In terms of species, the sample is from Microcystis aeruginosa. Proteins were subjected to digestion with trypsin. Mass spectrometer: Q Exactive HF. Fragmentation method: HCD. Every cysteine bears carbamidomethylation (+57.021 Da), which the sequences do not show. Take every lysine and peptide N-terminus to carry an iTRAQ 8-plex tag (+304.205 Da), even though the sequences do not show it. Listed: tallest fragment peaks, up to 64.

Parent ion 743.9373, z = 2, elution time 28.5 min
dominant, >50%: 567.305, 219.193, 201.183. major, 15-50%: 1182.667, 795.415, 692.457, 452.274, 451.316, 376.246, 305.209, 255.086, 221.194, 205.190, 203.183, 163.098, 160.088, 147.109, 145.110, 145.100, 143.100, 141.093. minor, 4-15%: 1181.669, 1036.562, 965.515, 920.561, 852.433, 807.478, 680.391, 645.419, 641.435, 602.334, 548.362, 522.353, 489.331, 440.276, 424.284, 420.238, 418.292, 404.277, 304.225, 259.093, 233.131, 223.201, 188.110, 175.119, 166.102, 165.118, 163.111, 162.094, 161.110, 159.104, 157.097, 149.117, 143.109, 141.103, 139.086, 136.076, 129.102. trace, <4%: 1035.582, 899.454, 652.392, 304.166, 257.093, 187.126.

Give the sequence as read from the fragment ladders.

For the precursor at m/z 743.9373 in charge state 2+, the neutral mass is 1485.860 Da.

The y ladder begins at 19.018 (water plus a proton) and is read from the C-terminus:
y1 451.316: +432.298 = K(+304.21)
y2 522.353: +71.037 = A
y4 692.457: +170.104 = a gap (could be A + V, or G + L/I, in either order)
y5 807.478: +115.021 = D
y6 920.561: +113.083 = L/I
y7 1035.582: +115.021 = D
Taking the last y ion from MH+ leaves 451.29 = F with the terminal +304.21

Beginning at a proton (1.007), read the b ions from the N-terminus:
b1 452.274: +451.267 = F with the terminal +304.21
b2 567.305: +115.031 = D
b3 680.391: +113.086 = L/I
b4 795.415: +115.024 = D
b5 852.433: +57.018 = G
b6 965.515: +113.082 = L/I
b7 1036.562: +71.047 = A
Gap from the last b ion to MH+ - H2O: 432.29 = K(+304.21)

The peptide that matches is FDLDGLAK, with a calculated mass of 1485.865 Da. These steps cannot tell L from I.

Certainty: secure, 99%
Fragment ions: 567.305 is b2 | 451.316 is y1 | 795.415 is b4 | 692.457 is y4 | 452.274 is b1 | 305.209 is tag ion | 680.391 is b3 | 522.353 is y2 | 852.433 is b5 | 424.284 is a1 | 807.478 is y5 | 1036.562 is b7 | 920.561 is y6 | 965.515 is b6 | 1035.582 is y7 | 652.392 is a3